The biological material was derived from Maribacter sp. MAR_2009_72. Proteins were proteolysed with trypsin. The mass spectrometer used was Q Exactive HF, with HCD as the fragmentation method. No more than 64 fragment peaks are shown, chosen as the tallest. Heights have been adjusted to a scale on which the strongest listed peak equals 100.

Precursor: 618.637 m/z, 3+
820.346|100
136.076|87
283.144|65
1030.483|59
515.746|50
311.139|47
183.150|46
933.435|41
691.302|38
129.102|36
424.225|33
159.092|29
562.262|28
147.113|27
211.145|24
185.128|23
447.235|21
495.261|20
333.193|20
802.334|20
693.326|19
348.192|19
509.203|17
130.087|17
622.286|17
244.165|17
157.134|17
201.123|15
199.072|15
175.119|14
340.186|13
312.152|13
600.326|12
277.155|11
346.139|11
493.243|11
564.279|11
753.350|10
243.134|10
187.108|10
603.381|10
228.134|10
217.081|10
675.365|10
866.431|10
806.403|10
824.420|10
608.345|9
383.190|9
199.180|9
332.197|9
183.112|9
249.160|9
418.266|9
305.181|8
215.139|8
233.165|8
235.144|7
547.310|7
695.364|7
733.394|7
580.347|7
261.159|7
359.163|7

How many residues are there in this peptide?
Residue count: 15.

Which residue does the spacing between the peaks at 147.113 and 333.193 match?
Observed difference: 186.080. Matching residue: tryptophan (W). Residue mass: 186.079.

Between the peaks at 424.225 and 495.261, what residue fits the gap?
Observed difference: 71.036. Matching residue: alanine (A). Residue mass: 71.037.

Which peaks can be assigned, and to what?
820.346 [y6] | 136.076 [imm Y] | 283.144 [a2] | 1030.483 [y8] | 515.746 [y8^2] | 311.139 [b2] | 183.150 [internal-PL-CO] | 933.435 [y7] | 691.302 [y5] | 129.102 [y1-H2O] | 424.225 [b3] | 159.092 [imm W] | 562.262 [y4] | 147.113 [y1] | 211.145 [internal-PL] | 185.128 [internal-LA] | 447.235 [y3] | 495.261 [b4] | 333.193 [y2] | 802.334 [y6-H2O] | 348.192 [internal-YLA] | 130.087 [y1-NH3] | 157.134 [internal-LA-CO] | 201.123 [internal-LS] | 199.072 [internal-SE-H2O] | 340.186 [internal-EPL] | 277.155 [internal-YL] | 243.134 [internal-LE] | 217.081 [internal-SE] | 806.403 [b7-H2O] | 824.420 [b7] | 608.345 [b5] | 183.112 [internal-LS-H2O] | 249.160 [internal-YL-CO] | 215.139 [internal-LE-CO] | 580.347 [a5]

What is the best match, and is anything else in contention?
FYLALSEPLEEDNWK (very strong)

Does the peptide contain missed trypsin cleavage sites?
No site was missed.

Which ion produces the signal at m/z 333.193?
The peak at m/z 333.193 is y2: the last 2 residues (WK), charge 1+.

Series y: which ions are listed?
y1, y2, y3, y4, y5, y6, y7 and y8.

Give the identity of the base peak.
Peak m/z 820.346 -> y6: the last 6 residues (EEDNWK), charge 1+.